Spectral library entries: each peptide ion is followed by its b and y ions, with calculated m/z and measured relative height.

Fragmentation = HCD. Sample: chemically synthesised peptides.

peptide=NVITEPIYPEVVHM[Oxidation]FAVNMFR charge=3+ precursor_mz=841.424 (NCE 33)
175.12; 30.9 <y1>,
214.12; 100.0 <b2>,
327.20; 23.9 <b3>,
428.25; 7.4 <b4>,
737.38; 11.6 <y6>,
796.89; 42.4 <y13++>,
878.42; 33.9 <y14++>,
884.44; 12.3 <y7>,
983.49; 41.9 <y16++>,
1031.48; 12.6 <y8>,
1155.08; 10.1 <y19++>,
1168.54; 25.7 <y9>,
1204.61; 10.4 <y20++>,
1267.61; 13.1 <y10>,
1592.77; 41.4 <y13>

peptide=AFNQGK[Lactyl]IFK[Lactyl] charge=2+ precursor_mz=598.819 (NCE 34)
219.11; 8.7 <b2>,
219.13; 100.0 <y1>,
333.16; 4.7 <b3>,
366.20; 94.2 <y2>,
461.21; 4.2 <b4>,
479.29; 9.3 <y3>,
518.24; 6.0 <b5>,
718.35; 9.8 <b6>,
831.44; 2.8 <b7>,
864.48; 3.9 <y6>,
978.50; 1.4 <b8>

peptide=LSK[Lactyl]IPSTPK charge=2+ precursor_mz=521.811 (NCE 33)
147.11; 8.0 <y1>,
201.12; 8.3 <b2>,
244.17; 31.4 <y2>,
265.15; 0.5 <y5++>,
345.21; 7.5 <y3>,
400.23; 0.5 <b7++>,
401.24; 26.2 <b3>,
421.75; 1.5 <y7++>,
432.25; 2.8 <y4>,
465.27; 4.4 <y8++>,
514.32; 3.1 <b4>,
529.30; 100.0 <y5>,
642.38; 34.2 <y6>,
842.50; 18.0 <y7>,
929.53; 29.5 <y8>

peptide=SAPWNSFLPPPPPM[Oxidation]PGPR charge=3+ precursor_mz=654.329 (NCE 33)
159.08; 13.0 <b2>,
165.10; 9.2 <y3++>,
175.12; 45.8 <y1>,
272.17; 23.2 <y2>,
384.20; 38.7 <y7++>,
426.25; 10.8 <y4>,
432.72; 58.9 <y8++>,
481.25; 73.1 <y9++>,
529.78; 49.9 <y10++>,
670.33; 30.7 <y6>,
767.39; 57.2 <y7>,
790.35; 9.3 <b7>,
864.44; 100.0 <y8>,
903.44; 15.8 <b8>,
961.49; 53.4 <y9>,
1058.55; 17.5 <y10>

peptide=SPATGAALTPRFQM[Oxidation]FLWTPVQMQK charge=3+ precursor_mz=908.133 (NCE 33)
147.11; 50.3 <y1>,
185.09; 24.9 <b2>,
256.13; 12.2 <b3>,
275.17; 7.3 <y2>,
357.18; 5.9 <b4>,
556.27; 6.1 <b7>,
730.39; 14.3 <y6>,
1017.52; 100.0 <y8>,
1130.60; 55.5 <y9>

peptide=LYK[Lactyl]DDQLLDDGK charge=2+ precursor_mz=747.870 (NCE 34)
147.11; 16.9 <y1>,
204.13; 35.9 <y2>,
277.15; 11.0 <b2>,
319.16; 39.5 <y3>,
434.19; 56.1 <y4>,
477.27; 22.1 <b3>,
547.27; 52.9 <y5>,
592.30; 4.8 <b4>,
609.80; 10.4 <y10++>,
660.36; 29.1 <y6>,
691.33; 3.4 <y11++>,
788.41; 15.1 <y7>,
835.38; 2.6 <b6>,
903.44; 40.1 <y8>,
1018.47; 100.0 <y9>,
1218.58; 84.6 <y10>,
1381.65; 9.0 <y11>

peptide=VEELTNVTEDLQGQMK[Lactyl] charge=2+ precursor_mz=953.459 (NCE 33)
229.12; 2.3 <b2>,
350.17; 24.3 <y2>,
478.23; 3.4 <y3>,
535.25; 6.6 <y4>,
663.31; 18.6 <y5>,
776.40; 5.9 <y6>,
1371.66; 33.5 <b12>,
1428.69; 100.0 <b13>,
1556.74; 26.5 <b14>

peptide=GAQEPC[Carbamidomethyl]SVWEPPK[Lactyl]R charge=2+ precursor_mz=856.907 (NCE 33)
129.07; 10.7 <b2>,
175.12; 44.4 <y1>,
257.12; 19.9 <b3>,
386.17; 5.5 <b4>,
569.34; 100.0 <y4>,
698.38; 12.5 <y5>,
884.46; 34.5 <y6>,
983.53; 9.9 <y7>,
1070.56; 19.3 <y8>

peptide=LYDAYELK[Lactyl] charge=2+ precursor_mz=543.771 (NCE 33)
277.15; 9.9 <b2>,
392.18; 9.2 <b3>,
461.26; 18.9 <y3>,
463.22; 2.0 <b4>,
624.32; 16.1 <y4>,
695.36; 29.2 <y5>,
810.39; 100.0 <y6>,
973.45; 48.1 <y7>